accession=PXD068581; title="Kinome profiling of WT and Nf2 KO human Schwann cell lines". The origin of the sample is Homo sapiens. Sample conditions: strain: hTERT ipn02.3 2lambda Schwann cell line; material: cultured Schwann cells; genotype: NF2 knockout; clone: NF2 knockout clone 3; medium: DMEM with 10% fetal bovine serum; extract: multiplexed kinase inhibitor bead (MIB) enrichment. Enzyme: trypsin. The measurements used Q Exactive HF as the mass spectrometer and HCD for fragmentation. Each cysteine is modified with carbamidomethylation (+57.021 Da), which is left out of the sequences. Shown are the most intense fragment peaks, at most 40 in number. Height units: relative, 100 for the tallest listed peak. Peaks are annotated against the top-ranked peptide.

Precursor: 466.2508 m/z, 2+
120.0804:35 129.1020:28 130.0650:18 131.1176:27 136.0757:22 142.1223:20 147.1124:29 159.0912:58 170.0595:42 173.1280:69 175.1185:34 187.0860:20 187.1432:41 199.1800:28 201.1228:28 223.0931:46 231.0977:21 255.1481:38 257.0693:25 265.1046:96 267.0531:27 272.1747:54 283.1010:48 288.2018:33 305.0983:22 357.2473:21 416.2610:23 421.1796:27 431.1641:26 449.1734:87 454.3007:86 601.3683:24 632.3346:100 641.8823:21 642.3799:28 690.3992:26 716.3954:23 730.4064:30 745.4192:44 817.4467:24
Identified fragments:
y(1) +R 175.1185
y(2) +L 288.2018
y(3) +Q 416.2610
y(5) +TD 632.3346
y(6) +I 745.4192
a(2) 272.1747
imm. W 159.0912
Top candidate: WITDQLR
Estimated confidence: 99%
Modifications: none
Theoretical neutral mass: 930.4923 Da
Cleavages seen: 5 of 6
Neutral mass: 930.487 Da
Order not fixed by the main ion series: T3-D4
Likely co-fragmented peptide: LTDFPPIK (2+, m/z 465.77): y(1) 147.1124, y(3) 357.2473, y(4) 454.3007, y(5) 601.3683, y(6) 716.3954, y(7) 817.4467